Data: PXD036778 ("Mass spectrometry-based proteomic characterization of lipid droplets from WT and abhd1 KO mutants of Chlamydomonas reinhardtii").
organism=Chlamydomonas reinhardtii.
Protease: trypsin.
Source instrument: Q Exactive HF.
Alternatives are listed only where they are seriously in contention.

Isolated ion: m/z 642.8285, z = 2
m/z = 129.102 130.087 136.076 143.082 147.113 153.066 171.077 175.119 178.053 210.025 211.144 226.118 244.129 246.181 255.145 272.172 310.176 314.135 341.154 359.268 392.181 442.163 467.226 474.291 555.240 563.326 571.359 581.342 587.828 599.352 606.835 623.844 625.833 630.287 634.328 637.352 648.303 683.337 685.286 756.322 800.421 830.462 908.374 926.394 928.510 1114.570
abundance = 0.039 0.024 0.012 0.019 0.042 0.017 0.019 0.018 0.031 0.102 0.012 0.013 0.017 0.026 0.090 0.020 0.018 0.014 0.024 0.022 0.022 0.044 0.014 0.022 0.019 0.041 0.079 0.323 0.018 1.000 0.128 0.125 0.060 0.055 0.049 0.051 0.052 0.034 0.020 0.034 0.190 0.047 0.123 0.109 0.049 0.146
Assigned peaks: 129.102: y1-H2O, 130.087: y1-NH3, 136.076: immonium Y, 143.082: a2, 147.113: y1, 153.066: b2-H2O, 171.077: b2, 246.181: y2, 310.176: y5-H2O^2, 359.268: y3, 392.181: internal-YDL, 442.163: internal-YYD, 467.226: b5-H2O, 474.291: y4, 630.287: b6-H2O, 637.352: y5, 648.303: b6, 800.421: y6, 908.374: b8-H2O, 926.394: b8, 928.510: y7, 1114.570: y9
Interpretation: (ac)-GAADKYYDLVK
Confidence in the match: 0.90
Modified residues: acetylation on the N-terminus | Molecular formula: C59H89N13O19 | Calculated monoisotopic mass: 1283.6398 Da | Share of listed intensity explained: 32% | Bond coverage: 8 of 10 | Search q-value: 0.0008 | Source protein: Uncharacterized protein (CHLRE_09g405500v5, A0A2K3DF70) | Protein positions: 108-118 | Taxon: Chlamydomonas reinhardtii | Residues whose order the peaks leave open: G1-A2, A3-D4